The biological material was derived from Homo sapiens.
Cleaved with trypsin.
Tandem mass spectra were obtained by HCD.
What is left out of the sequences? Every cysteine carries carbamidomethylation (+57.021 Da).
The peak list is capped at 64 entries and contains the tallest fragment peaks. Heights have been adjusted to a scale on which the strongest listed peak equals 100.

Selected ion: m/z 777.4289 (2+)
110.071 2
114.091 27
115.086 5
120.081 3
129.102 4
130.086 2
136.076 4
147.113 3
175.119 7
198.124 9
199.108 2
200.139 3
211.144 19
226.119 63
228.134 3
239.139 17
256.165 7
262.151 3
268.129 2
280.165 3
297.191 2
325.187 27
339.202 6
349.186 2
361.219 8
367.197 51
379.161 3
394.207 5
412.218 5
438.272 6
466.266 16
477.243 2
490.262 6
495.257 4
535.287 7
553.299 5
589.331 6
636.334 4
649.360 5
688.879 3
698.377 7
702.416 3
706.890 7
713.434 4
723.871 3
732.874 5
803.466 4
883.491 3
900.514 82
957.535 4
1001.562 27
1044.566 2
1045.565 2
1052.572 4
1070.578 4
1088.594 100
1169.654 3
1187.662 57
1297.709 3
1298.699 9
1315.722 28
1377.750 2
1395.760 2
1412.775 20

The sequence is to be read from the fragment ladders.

The precursor's neutral mass is 1552.843 Da, given m/z 777.4289 and charge 2+.

y series, reading in from the C-terminus, initial value water plus a proton (19.018):
y1 175.119: +156.101 = R
y2 262.151: +87.032 = S
y3 361.219: +99.068 = V
y4 490.262: +129.043 = E
y5 589.331: +99.069 = V
y6 702.416: +113.085 = L/I
y7 803.466: +101.050 = T
y8 900.514: +97.048 = P
y9 1001.562: +101.048 = T
y10 1088.594: +87.032 = S
y11 1187.662: +99.068 = V
y12 1315.722: +128.060 = Q
y13 1412.775: +97.053 = P
From the final y ion to the whole peptide (MH+): 141.08 = V with the terminal +42.01

The b series goes from the N-terminus, and its starting value is a proton (1.007):
b? 239.139: +238.132 = an unresolved gap
b? 367.197: +128.058 = Q
b? 466.266: +99.069 = V
b? 553.299: +87.033 = S

Record: peptide [+42.0106]-VPQVSTPTLVEVSR, matched; mass 1552.846 Da, calculated. The masses do not tell L from I, so that choice is not read from the ladders.

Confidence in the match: 99%
Assigned peaks:
y1: 175.12
y2: 262.15
y3: 361.22
y4: 490.26
y5: 589.33
y6: 702.42
y7: 803.47
y8: 900.51
y9: 1001.56
y10: 1088.59
y11: 1187.66
y12: 1315.72
y13: 1412.78
y13 2+: 706.89
b2: 239.14
b3: 367.20
b4: 466.27
b5: 553.30
y8-NH3: 883.49
y10-H2O: 1070.58
y11-H2O: 1169.65
y12-H2O: 1297.71
y12-NH3: 1298.70
y12-H2O 2+: 649.36
y13-NH3 2+: 698.38
b3-H2O: 349.19
b5-H2O: 535.29
b6-H2O: 636.33
a1: 114.09
a2: 211.14
a3: 339.20
a4: 438.27
internal PQ-CO: 198.12
internal TP: 199.11
internal QV-CO: 200.14
internal PQ: 226.12
internal QV: 228.13
internal PQV: 325.19
internal PQVS: 412.22